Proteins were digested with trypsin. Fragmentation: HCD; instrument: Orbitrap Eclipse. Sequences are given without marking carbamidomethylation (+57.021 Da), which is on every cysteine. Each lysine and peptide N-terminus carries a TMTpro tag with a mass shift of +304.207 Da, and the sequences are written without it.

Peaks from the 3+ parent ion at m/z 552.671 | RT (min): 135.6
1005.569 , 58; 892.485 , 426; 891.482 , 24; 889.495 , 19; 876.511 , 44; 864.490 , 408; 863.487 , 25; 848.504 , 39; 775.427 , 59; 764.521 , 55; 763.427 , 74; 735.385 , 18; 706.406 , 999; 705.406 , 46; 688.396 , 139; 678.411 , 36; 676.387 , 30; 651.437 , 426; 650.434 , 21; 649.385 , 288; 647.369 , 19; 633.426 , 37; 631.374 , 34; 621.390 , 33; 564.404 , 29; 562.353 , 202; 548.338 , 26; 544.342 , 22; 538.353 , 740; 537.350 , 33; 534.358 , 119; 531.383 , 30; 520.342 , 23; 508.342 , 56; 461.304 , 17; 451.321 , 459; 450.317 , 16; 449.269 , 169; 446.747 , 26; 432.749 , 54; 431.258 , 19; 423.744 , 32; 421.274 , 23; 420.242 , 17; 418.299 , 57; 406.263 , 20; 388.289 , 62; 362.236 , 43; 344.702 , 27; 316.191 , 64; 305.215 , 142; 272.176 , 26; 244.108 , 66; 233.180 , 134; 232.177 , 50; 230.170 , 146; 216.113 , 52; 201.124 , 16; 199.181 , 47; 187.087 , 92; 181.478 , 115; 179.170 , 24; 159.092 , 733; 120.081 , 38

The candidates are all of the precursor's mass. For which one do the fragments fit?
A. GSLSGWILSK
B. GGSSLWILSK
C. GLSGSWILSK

A = GSLSGWILSK.

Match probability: 99%
Peak assignments:
- y1, 451.321
- y2, 538.353
- y3, 651.437
- y4, 764.521
- b1, 362.236
- b2, 449.269
- b3, 562.353
- b4, 649.385
- b5, 706.406
- b6, 892.485
- b7, 1005.569
- y2-18, 520.342
- y3-18, 633.426
- b2-18, 431.258
- b3-18, 544.342
- b4-18, 631.374
- b5-18, 688.396
- a2, 421.274
- a3, 534.358
- a4, 621.390
- a5, 678.411
- a6, 864.490
- internal-SL, 201.124
- internal-GW-28, 216.113
- internal-GW, 244.108
- W immonium, 159.092
- intact tag, 305.215